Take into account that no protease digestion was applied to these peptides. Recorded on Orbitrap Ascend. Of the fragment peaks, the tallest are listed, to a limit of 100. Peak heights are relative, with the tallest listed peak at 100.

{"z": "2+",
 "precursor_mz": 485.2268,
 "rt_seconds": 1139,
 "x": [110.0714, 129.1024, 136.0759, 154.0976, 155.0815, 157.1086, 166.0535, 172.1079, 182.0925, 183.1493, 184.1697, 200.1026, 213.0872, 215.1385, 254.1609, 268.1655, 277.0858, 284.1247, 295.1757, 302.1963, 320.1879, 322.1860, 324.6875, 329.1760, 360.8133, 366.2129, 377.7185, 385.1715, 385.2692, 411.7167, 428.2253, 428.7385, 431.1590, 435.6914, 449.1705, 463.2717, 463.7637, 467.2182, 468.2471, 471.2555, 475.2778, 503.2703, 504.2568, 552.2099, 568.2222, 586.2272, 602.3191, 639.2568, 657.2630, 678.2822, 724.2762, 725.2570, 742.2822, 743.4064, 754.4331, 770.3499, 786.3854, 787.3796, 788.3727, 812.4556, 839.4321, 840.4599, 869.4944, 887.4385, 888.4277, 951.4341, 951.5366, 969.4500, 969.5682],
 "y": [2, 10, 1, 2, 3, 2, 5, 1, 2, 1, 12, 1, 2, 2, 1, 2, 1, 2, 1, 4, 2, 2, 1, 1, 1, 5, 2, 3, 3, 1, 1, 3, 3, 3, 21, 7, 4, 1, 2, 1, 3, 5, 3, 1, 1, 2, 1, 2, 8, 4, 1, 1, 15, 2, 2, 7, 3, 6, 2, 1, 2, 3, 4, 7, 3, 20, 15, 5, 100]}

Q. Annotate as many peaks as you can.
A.
166.0535 y1 +M[Oxidation]
449.1705 y4 +PGE
586.2272 y5 +H
657.2630 y6 +A
770.3499 y7 +I
200.1026 b2 +QA
277.0858 y2-18
385.1715 y4-64
431.1590 y4-18
568.2222 y5-18
639.2568 y6-18
182.0925 b2-18
295.1757 b3-18
366.2129 b4-18
503.2703 b5-18
504.2568 b5-17
329.1760 b7-18^2
786.3854 b8-18
787.3796 b8-17
172.1079 a2
969.4500 p
284.1247 int PGE
322.1860 int IAH
110.0714 imm H

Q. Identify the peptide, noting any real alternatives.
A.
- QAIAHPGEM[Oxidation] [99%]

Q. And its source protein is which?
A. DNA-directed RNA polymerase II subunit RPB1 (POLR2A, P24928), residues 1078 to 1086.

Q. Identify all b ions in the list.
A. b2.

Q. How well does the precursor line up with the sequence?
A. The deviation from the calculated m/z of 485.2266 is +0.5 ppm.